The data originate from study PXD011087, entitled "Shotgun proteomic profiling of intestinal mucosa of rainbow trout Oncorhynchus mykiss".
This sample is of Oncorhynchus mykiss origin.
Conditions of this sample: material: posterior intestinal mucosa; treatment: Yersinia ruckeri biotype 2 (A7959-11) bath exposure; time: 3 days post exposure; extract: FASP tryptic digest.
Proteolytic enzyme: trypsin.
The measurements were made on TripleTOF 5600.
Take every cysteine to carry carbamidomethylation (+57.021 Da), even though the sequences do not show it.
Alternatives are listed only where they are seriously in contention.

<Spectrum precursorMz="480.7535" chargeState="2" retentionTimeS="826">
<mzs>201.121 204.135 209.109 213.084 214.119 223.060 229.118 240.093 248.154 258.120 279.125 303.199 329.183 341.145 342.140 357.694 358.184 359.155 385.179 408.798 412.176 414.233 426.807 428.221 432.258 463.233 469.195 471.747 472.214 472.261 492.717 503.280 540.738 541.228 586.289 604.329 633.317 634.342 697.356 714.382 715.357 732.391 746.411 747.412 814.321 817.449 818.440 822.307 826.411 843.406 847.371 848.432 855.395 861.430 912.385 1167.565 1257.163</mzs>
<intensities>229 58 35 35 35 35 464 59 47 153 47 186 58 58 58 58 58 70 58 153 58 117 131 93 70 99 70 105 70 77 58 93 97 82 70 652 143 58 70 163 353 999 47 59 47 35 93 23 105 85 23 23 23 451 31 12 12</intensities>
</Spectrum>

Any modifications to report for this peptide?
No reportable modification.

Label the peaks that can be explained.
732.391 y7, 604.329 y6, 229.118 b2, 861.430 y8, 715.357 y7-NH3, 201.121 a2, 303.199 y3, 714.382 y7-H2O, 414.233 y4-H2O, 471.747 prec-H2O++, 503.280 y5, 359.155 int. EQT, 329.183 a3, 341.145 int. EQT-H2O, 357.694 y7-H2O++, 358.184 y7-NH3++

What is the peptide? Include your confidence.
VEQTAEGVK
P(correct): 99%
Competing matches: n/a

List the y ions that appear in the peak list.
y3, y5, y6, y7 and y8.

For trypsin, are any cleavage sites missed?
There are none.

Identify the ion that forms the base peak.
m/z 732.391 is labelled y7, which refers to the last 7 residues (QTAEGVK), charge 1+.

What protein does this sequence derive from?
Alpha-1,4 glucan phosphorylase (A0A8C7LI74), residues 207 to 215; it is shared, with other genes numbering 9.